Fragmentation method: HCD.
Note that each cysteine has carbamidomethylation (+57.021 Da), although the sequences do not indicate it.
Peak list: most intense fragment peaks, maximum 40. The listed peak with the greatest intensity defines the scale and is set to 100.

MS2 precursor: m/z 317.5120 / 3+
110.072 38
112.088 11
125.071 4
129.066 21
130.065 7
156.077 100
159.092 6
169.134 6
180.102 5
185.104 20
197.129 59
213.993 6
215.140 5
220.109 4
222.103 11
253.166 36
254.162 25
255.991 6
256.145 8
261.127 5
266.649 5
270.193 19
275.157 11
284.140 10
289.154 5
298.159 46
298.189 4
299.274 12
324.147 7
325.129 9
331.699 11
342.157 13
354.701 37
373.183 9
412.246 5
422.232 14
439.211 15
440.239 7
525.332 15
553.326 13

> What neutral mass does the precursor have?
949.514 Da, the result of (m/z minus 1.00728) times 3.

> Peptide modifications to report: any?
None.

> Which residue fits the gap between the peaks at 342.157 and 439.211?
Observed difference: 97.054. Matching residue: proline (P). Residue mass: 97.053.

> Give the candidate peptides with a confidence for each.
1. EILRPWH | 0.90
2. ELIRPWH | 0.10
Leucine and isoleucine cannot be told apart here.

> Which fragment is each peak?
ion	m/z
y1	156.077
y2	342.157
y3	439.211
y3++	220.109
y4++	298.159
y5++	354.701
y2-H2O	324.147
a2	215.140
int. RP	254.162
int. PW-CO	256.145
int. LR	270.193
int. PW	284.140
int. RPW	440.239
int. LRPW	553.326
imm. H	110.072
imm. R-NH3	112.088
imm. W	159.092

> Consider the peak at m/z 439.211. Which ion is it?
Peak m/z 439.211 -> y3: the last 3 residues (PWH), charge 1+.

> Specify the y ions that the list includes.
y1, y2, y3, y4 and y5.

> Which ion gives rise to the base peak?
m/z 156.077 is assigned as y1, that is, the last residue (H), charge 1+.